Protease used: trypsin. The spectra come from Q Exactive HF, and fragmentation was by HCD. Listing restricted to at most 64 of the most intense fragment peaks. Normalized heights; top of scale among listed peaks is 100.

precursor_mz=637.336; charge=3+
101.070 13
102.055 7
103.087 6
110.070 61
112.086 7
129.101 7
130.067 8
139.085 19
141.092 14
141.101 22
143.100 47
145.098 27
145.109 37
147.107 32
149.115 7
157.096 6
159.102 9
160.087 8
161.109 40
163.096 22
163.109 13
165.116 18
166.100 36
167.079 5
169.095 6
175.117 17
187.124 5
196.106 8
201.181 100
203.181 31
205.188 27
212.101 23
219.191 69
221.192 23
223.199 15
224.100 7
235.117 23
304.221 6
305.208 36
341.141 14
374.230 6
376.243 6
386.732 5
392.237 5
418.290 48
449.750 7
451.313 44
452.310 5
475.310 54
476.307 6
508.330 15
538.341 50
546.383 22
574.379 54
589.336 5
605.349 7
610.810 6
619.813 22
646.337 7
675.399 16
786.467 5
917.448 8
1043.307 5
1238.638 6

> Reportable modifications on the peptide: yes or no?
Yes, the following: an iTRAQ 8-plex tag on the N-terminus, phosphorylation on S8 and an iTRAQ 8-plex tag on K12.

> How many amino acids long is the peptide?
The peptide has 12 residues.

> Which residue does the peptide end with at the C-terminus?
That is lysine (K).

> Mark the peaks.
m/z 451.31: y1 +K[iTRAQ8plex]
m/z 538.34: y2 +S
m/z 675.40: y3 +H
m/z 386.73: y4^2 +P
m/z 418.29: b1 +[iTRAQ8plex]-L
m/z 475.31: b2 +G
m/z 574.38: b3 +V
m/z 449.75: y6-98^2
m/z 1238.64: y9-98
m/z 619.81: y9-98^2
m/z 546.38: a3
m/z 341.14: int PNE
m/z 102.06: immonium E
m/z 110.07: immonium H
m/z 305.21: cleaved tag

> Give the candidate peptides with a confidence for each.
[iTRAQ8plex]-LGVPNEGS[Phospho]PHSK[iTRAQ8plex] (almost certain)

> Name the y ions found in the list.
y1, y2, y3 and y4.

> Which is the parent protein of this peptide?
LD29879p (Cg4707, Q9W137), residues 146 to 157.

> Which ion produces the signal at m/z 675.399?
The peak at m/z 675.399 belongs to y3, i.e. the last 3 residues (HSK), charge 1+.

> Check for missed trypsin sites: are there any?
None were missed.